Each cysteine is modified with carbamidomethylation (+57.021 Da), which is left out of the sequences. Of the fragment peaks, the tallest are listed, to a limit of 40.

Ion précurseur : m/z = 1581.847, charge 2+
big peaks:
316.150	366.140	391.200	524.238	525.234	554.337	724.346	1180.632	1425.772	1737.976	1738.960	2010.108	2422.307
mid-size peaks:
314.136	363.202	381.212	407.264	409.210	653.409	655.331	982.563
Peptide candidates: {"EPTVDISPDTVGTLSLIMLAQAQEVFFLK": "uncertain, 60%"}
Measured neutral mass: 3161.679 Da
Ion assignments: 314.136 = internal PDT, 316.150 = internal TVD, 407.264 = y_3, 409.210 = b_4-H2O, 524.238 = b_5-H2O, 554.337 = y_4, 653.409 = y_5, 655.331 = b_6, 724.346 = b_7-H2O, 1180.632 = y_10, 1737.976 = y_15

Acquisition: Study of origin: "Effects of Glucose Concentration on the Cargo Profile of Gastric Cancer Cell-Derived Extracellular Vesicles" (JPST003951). The biological source of the sample is Mus musculus. The study asks how glucose availability shapes the cargo of extracellular vesicles released by gastric cancer cells. GAN-KP mouse gastric cancer cells were cultured in normal glucose, high glucose or long-term high glucose (a model of chronic diabetes), and EVs from the conditioned media were profiled by proteomics and transcriptomics. Sample conditions: strain: GAN-KP gastric cancer cells; material: extracellular vesicles from conditioned medium. The peptides come from proteins digested with trypsin. The mass spectrometer used for acquisition was Q Exactive.